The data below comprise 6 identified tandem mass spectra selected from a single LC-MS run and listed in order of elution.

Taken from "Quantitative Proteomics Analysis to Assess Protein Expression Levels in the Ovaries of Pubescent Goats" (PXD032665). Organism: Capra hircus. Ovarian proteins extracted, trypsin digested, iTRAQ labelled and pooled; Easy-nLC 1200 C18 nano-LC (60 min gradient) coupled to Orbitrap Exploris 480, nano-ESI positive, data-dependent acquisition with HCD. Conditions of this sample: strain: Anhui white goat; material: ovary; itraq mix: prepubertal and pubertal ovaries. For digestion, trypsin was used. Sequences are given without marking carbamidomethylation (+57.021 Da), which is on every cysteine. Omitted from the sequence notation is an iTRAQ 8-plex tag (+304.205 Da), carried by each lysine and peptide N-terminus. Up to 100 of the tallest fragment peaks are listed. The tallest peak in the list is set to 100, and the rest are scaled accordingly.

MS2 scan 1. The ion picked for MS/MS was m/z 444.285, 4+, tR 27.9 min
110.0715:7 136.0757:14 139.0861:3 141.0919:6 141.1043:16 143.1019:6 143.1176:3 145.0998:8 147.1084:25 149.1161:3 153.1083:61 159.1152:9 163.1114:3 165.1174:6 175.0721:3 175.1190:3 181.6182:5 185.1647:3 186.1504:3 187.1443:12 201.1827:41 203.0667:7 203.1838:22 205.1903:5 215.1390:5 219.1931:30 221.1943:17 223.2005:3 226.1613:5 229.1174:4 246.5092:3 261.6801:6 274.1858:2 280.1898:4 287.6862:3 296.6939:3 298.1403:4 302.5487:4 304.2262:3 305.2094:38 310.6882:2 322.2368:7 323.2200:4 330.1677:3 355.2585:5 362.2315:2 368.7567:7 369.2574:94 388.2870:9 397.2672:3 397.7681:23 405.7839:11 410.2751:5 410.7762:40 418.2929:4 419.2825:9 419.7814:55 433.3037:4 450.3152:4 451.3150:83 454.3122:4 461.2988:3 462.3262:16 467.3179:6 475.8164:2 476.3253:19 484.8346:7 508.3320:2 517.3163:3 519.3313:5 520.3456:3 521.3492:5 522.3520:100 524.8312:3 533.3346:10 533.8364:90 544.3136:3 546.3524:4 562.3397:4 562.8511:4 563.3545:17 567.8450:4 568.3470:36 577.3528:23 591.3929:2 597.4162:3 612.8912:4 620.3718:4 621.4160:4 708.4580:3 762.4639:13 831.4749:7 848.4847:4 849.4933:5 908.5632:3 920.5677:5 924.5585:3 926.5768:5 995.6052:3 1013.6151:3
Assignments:
451.3150: y(1) +K
226.1613: y(1)(2+)
522.3520: y(2) +A
261.6801: y(2)(2+)
621.4160: y(3) +V
708.4580: y(4) +S
369.2574: b(1)(2+) +K
419.7814: b(2)(2+) +T
476.3253: b(3)(2+) +L
533.8364: b(4)(2+) +D
577.3528: b(5)(2+) +S
433.3037: y(1)-H2O
410.7762: b(2)-H2O(2+)
467.3179: b(3)-H2O(2+)
524.8312: b(4)-H2O(2+)
568.3470: b(5)-H2O(2+)
175.0721: internal DS-CO
187.1443: internal TL-CO
203.0667: internal DS
215.1390: internal TL
229.1174: internal LD
305.2094: cleaved tag
Candidate: KTLDSVAK
Certainty: 0.99
Intensity explained: 52%

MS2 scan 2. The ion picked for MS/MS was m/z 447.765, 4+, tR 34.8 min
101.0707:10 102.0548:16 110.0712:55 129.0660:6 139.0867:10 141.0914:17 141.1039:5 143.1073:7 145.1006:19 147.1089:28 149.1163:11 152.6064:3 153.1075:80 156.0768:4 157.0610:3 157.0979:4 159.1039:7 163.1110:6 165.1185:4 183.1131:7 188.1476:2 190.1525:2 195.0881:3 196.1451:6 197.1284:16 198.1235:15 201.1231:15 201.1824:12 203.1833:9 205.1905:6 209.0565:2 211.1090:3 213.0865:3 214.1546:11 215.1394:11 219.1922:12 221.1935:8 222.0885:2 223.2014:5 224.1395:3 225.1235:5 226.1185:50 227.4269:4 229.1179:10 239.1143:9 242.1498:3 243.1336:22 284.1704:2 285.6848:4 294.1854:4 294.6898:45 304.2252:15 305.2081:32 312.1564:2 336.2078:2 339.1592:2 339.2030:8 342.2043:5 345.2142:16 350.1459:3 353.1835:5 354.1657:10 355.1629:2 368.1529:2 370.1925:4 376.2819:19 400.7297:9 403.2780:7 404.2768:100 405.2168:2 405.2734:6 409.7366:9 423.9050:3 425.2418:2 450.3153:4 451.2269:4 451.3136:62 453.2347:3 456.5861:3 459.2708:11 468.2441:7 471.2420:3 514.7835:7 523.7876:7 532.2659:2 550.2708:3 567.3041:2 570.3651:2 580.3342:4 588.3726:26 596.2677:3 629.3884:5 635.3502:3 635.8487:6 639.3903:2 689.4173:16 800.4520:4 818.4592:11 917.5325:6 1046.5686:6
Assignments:
451.3136: y(1) +K
588.3726: y(2) +H
294.6898: y(2)(2+)
689.4173: y(3) +T
345.2142: y(3)(2+)
818.4592: y(4) +E
409.7366: y(4)(2+)
917.5325: y(5) +V
459.2708: y(5)(2+)
1046.5686: y(6) +E
523.7876: y(6)(2+)
580.3342: y(7)(2+) +I
404.2768: b(1) +V
629.3884: b(3) +PQ
570.3651: y(2)-H2O
336.2078: y(3)-H2O(2+)
800.4520: y(4)-H2O
400.7297: y(4)-H2O(2+)
514.7835: y(6)-H2O(2+)
635.3502: y(8)-H2O(2+)
635.8487: y(8)-NH3(2+)
376.2819: a(1)
339.2030: internal PQI
350.1459: internal ETH-H2O
368.1529: internal ETH
468.2441: internal PQIE
471.2420: internal IEVE
101.0707: Imm-Q
102.0548: Imm-E
110.0712: Imm-H
305.2081: cleaved tag
Candidate: VPQIEVETHK
Certainty: 0.99
Intensity explained: 47%

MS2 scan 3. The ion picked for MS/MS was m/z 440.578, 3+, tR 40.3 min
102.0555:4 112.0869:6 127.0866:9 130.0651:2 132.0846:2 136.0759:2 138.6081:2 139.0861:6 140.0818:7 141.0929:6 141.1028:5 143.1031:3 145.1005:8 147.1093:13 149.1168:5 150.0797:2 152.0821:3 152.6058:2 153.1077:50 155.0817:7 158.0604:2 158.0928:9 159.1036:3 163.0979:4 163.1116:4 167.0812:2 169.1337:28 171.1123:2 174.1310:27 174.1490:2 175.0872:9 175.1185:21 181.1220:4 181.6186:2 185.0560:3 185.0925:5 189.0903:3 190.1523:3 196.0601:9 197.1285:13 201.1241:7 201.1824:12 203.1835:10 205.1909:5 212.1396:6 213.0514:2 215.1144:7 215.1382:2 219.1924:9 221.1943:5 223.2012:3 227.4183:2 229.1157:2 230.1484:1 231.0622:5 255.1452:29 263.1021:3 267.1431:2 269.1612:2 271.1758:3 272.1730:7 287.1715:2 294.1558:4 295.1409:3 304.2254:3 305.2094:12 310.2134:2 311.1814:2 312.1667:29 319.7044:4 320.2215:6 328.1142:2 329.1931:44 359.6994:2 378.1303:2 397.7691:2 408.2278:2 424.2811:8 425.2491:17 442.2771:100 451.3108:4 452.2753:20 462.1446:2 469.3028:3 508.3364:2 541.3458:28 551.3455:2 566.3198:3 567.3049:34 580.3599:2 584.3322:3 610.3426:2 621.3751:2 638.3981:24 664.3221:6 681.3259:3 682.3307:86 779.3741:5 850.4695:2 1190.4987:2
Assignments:
175.1185: y(1) +R
272.1730: y(2) +P
329.1931: y(3) +G
442.2771: y(4) +L
541.3458: y(5) +V
271.1758: y(5)(2+)
638.3981: y(6) +P
319.7044: y(6)(2+)
452.2753: b(1) +F
567.3049: b(2) +D
682.3307: b(3) +D
779.3741: b(4) +P
158.0928: y(1)-NH3
255.1452: y(2)-NH3
311.1814: y(3)-H2O
312.1667: y(3)-NH3
425.2491: y(4)-NH3
621.3751: y(6)-NH3
664.3221: b(3)-H2O
424.2811: a(1)
127.0866: internal GP-CO
155.0817: internal GP
169.1337: internal PV-CO
171.1123: internal LG
197.1285: internal PV
231.0622: internal DD
310.2134: internal PVL
328.1142: internal DDP
112.0869: Imm-R-NH3
305.2094: cleaved tag
Candidate: FDDPVLGPR
Certainty: 0.99
Intensity explained: 63%

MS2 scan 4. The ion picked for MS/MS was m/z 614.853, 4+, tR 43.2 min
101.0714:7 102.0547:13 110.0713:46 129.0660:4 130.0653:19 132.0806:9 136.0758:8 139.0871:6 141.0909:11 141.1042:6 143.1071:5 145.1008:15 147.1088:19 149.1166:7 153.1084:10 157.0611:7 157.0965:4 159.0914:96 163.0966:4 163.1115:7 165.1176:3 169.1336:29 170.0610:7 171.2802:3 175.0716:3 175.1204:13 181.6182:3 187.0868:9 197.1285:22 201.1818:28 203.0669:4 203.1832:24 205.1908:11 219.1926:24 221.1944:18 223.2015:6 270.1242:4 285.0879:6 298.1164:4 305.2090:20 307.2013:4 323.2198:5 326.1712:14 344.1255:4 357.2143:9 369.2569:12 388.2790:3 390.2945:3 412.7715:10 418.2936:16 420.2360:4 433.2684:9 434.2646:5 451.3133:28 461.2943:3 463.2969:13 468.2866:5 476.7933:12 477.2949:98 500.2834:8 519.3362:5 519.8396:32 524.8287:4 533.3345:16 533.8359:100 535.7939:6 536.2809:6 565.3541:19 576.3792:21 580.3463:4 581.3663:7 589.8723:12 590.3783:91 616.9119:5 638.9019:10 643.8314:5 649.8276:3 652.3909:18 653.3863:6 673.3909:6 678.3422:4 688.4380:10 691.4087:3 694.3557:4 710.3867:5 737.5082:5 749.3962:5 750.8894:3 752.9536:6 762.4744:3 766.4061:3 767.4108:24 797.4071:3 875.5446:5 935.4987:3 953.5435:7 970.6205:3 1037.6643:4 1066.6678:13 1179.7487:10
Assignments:
451.3133: y(1) +K
565.3541: y(2) +N
652.3909: y(3) +S
737.5082: b(1) +K
369.2569: b(1)(2+)
412.7715: b(2)(2+) +S
477.2949: b(3)(2+) +E
1066.6678: b(4) +L
533.8359: b(4)(2+)
1179.7487: b(5) +L
590.3783: b(5)(2+)
638.9019: b(6)(2+) +P
688.4380: b(7)(2+) +V
752.9536: b(8)(2+) +E
749.3962: y(4)-NH3
468.2866: b(3)-H2O(2+)
524.8287: b(4)-H2O(2+)
581.3663: b(5)-H2O(2+)
169.1336: internal PV-CO
197.1285: internal PV
326.1712: internal PVE
102.0547: Imm-E
159.0914: Imm-W
305.2090: cleaved tag
Candidate: KSELLPVEWNSNK
Certainty: 0.90
Intensity explained: 49%

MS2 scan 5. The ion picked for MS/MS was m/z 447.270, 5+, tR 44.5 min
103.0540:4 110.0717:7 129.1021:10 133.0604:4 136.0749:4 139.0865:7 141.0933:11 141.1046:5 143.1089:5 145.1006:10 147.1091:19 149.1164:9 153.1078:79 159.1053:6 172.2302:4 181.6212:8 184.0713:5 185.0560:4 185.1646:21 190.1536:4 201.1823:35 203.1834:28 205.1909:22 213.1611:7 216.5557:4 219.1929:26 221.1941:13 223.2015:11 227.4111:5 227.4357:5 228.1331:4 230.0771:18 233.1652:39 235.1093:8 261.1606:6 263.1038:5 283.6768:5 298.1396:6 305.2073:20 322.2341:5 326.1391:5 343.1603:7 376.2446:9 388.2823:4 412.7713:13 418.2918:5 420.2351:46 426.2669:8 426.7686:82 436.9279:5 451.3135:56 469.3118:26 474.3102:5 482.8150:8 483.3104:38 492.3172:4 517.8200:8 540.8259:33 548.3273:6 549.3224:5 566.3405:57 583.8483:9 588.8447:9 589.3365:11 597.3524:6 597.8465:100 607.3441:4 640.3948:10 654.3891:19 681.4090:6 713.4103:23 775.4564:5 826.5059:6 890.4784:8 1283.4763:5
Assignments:
451.3135: y(1) +K
566.3405: y(2) +D
283.6768: y(2)(2+)
713.4103: y(3) +F
826.5059: y(4) +L
420.2351: b(1) +D
426.7686: b(2)(2+) +K
483.3104: b(3)(2+) +L
540.8259: b(4)(2+) +D
597.8465: b(5)(2+) +N
654.3891: b(6)(2+) +L
548.3273: y(2)-H2O
549.3224: y(2)-NH3
474.3102: b(3)-H2O(2+)
588.8447: b(5)-H2O(2+)
589.3365: b(5)-NH3(2+)
228.1331: internal NL
230.0771: internal DN
343.1603: internal LDN
775.4564: internal KLDN
Candidate: DKLDNLVLFDK
Certainty: 0.99
Intensity explained: 47% | Taxon: Capra hircus

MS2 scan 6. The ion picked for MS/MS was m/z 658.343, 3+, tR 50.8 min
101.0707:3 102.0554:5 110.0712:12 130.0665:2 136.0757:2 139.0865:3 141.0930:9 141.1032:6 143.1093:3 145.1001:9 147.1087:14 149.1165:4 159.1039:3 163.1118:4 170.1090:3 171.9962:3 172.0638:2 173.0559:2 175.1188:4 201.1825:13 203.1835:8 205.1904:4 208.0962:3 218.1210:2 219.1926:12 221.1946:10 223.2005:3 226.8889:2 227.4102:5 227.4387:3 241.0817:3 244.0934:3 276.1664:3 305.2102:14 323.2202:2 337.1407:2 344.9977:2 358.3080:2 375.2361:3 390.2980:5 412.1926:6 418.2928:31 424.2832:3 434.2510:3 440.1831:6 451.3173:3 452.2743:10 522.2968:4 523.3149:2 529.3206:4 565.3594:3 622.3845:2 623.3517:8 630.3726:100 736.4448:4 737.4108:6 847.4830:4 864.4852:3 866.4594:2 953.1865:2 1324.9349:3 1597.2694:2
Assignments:
175.1188: y(1) +R
276.1664: y(2) +T
375.2361: y(3) +V
522.2968: y(4) +F
623.3517: y(5) +T
736.4448: y(6) +I
864.4852: y(7) +Q
452.2743: b(1) +F
565.3594: b(2) +L
622.3845: b(3) +G
737.4108: b(4) +D
866.4594: b(5) +E
847.4830: y(7)-NH3
424.2832: a(1)
101.0707: Imm-Q
102.0554: Imm-E
305.2102: cleaved tag
Candidate: FLGDEQDQITFVTR
Certainty: 0.90
Intensity explained: 20% | Taxon: Capra hircus